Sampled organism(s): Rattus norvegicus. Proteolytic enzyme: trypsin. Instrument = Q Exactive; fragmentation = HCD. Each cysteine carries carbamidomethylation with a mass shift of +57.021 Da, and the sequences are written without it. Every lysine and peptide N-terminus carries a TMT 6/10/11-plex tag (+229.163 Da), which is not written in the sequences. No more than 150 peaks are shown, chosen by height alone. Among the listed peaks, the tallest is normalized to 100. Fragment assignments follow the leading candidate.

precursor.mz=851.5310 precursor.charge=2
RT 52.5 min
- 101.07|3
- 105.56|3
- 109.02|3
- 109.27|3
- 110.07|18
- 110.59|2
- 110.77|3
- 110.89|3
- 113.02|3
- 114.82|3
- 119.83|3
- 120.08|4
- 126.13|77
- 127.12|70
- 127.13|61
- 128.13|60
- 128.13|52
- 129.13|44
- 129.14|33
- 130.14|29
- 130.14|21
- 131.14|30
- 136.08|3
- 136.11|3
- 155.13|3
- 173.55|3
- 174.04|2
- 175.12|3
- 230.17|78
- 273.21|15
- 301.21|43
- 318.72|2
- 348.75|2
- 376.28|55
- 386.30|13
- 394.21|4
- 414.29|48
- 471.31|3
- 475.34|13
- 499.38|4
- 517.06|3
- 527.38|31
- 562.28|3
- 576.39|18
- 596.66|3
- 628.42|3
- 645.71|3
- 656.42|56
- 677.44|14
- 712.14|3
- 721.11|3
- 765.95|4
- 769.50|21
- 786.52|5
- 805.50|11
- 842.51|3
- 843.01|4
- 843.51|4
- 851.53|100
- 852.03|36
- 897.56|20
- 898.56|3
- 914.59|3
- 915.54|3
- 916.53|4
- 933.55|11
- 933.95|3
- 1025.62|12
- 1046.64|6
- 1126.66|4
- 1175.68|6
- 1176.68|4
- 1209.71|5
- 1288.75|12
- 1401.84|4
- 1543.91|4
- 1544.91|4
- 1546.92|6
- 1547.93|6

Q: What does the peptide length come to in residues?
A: Residues: 11.

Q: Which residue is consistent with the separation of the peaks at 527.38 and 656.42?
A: The difference is 129.04, which corresponds to glutamate (E), residue mass 129.04.

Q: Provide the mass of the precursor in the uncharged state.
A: First m/z − 1.00728, then × 2: 1701.047 Da.

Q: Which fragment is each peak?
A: 851.53 -> parent^2 | 230.17 -> whole tag | 126.13 -> reporter | 127.12 -> reporter | 127.13 -> reporter | 128.13 -> reporter | 656.42 -> b4 | 376.28 -> y1 | 128.13 -> reporter | 414.29 -> b2 | 129.13 -> reporter | 301.21 -> b1 | 852.03 -> parent^2 13C | 129.14 -> reporter | 527.38 -> b3 | 131.14 -> reporter | 130.14 -> reporter | 769.50 -> b5 | 130.14 -> reporter | 897.56 -> b6 | 576.39 -> y3 | 273.21 -> a1 | 677.44 -> y4 | 386.30 -> a2 | 475.34 -> y2 | 1288.75 -> y9 | 1025.62 -> b7 | 805.50 -> y5 | 933.55 -> y6 | 1046.64 -> y7 | 1175.68 -> y8 | 1209.71 -> b9-18 | 916.53 -> y6-17 | 843.51 -> parent-17^2 13C | 1176.68 -> y8 13C | 843.01 -> parent-17^2 | 1126.66 -> b8 | 1401.84 -> y10 | 499.38 -> a3 | 628.42 -> a4 | 898.56 -> b6 13C | 915.54 -> y6-18 | 101.07 -> Q immonium

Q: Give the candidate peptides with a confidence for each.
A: ALLELQQTTVK
How sure: very high

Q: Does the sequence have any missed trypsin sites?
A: The peptide contains none.

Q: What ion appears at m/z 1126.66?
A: The identity of the m/z 1126.66 peak is b8: the first 8 residues (ALLELQQT), charge 1+.

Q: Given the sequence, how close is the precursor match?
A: A theoretical m/z of 851.5294 puts the error at +1.9 ppm.